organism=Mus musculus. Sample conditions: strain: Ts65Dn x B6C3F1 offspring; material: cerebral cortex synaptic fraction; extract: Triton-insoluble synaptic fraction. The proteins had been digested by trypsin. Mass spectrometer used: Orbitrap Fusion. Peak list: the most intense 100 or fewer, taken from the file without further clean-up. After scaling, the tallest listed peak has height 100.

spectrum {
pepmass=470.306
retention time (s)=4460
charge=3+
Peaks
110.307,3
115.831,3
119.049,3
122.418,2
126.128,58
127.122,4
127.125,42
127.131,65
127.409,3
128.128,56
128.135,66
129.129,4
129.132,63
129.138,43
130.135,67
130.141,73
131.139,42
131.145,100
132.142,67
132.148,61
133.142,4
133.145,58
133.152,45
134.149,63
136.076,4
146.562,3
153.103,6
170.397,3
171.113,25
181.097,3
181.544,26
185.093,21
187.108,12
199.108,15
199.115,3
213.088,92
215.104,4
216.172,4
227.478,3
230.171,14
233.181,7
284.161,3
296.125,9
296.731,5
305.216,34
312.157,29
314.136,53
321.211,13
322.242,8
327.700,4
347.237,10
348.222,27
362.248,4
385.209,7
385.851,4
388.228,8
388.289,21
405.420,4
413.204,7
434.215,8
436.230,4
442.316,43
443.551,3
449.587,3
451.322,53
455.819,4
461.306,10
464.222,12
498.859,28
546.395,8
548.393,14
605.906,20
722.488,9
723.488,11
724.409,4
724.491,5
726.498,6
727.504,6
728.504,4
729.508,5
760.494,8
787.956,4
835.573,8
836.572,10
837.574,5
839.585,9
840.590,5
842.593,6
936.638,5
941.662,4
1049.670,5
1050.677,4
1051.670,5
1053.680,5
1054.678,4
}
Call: TPDVLK[+304.2071]K[+304.2071]
P(correct): 98%
Lower-ranked matches: none
PTMs: a TMTpro tag on K6 and a TMTpro tag on K7
Explained intensity: 72%
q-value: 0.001
Organism: Mus musculus
Peak identities: 451.32 = y1; 442.32 = y2^2+; 498.86 = y3^2+; 548.39 = y4^2+; 605.91 = y5^2+; 199.11 = b2; 314.14 = b3; 413.20 = b4; 181.10 = b2-H2O; 296.13 = b3-H2O; 171.11 = a2; 385.21 = a4; 312.16 = int(PDV); 760.49 = int(DVLK[+304.2071]); 305.22 = whole tag; 126.13 = reporter; 127.12 = reporter; 127.13 = reporter; 127.13 = reporter; 128.13 = reporter; 128.14 = reporter; 129.13 = reporter; 129.13 = reporter; 129.14 = reporter; 130.14 = reporter; 130.14 = reporter; 131.14 = reporter; 131.15 = reporter; 132.14 = reporter; 132.15 = reporter; 133.14 = reporter; 133.15 = reporter; 133.15 = reporter; 134.15 = reporter